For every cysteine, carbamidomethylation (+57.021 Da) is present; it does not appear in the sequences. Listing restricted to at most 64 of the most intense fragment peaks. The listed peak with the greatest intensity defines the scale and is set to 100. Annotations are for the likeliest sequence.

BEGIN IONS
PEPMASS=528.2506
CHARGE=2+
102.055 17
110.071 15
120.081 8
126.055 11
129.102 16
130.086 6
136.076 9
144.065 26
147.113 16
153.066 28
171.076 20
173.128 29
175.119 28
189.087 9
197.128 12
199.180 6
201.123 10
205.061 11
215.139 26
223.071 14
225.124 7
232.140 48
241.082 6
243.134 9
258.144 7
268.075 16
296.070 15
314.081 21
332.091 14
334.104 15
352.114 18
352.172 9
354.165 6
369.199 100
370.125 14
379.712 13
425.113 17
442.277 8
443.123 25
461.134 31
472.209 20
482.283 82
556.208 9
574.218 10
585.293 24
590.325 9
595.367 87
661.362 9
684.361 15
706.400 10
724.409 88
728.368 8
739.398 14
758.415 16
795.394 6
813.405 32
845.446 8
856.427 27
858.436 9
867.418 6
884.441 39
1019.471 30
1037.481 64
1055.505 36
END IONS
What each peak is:
- y1 +R, 175.119
- y2 +G, 232.140
- y3 +H, 369.199
- y4 +I, 482.283
- y5 +L, 595.367
- y6 +E, 724.409
- y7 +C, 884.441
- b2 +(ac)-EC, 332.091
- b3 +E, 461.134
- b4 +L, 574.218
- y3-NH3, 352.172
- y6-H2O, 706.400
- y7-NH3, 867.418
- b2-H2O, 314.081
- b3-H2O, 443.123
- b4-H2O, 556.208
- a1, 144.065
- int. EL-CO, 215.139
- int. EL-H2O, 225.124
- int. EL, 243.134
- immonium E, 102.055
- immonium H, 110.071
Sequences that fit: {"(ac)-ECELIHGR": "85%"}
Molecular formula: C43H70N14O15S | Error: +0.1 ppm | Bonds covered: 7 of 7 | Precursor neutral mass: 1054.487 Da

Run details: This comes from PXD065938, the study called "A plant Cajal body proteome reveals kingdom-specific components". Organism(s): Nicotiana benthamiana. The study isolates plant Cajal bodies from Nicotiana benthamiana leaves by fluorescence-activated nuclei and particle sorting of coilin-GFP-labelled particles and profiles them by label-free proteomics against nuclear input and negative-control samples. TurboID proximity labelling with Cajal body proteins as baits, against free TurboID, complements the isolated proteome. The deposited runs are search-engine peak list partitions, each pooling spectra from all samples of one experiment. Recorded for this sample: material: leaf nuclear fractions and isolated Cajal bodies; extract: fluorescence-activated sorted nuclei and particles, crosslink reversed; method: label-free, Orbitrap Exploris 480, top20 HCD; pooled peak list. For digestion, trypsin was used. The software merged each recognised isotope cluster into one peak at charge 1.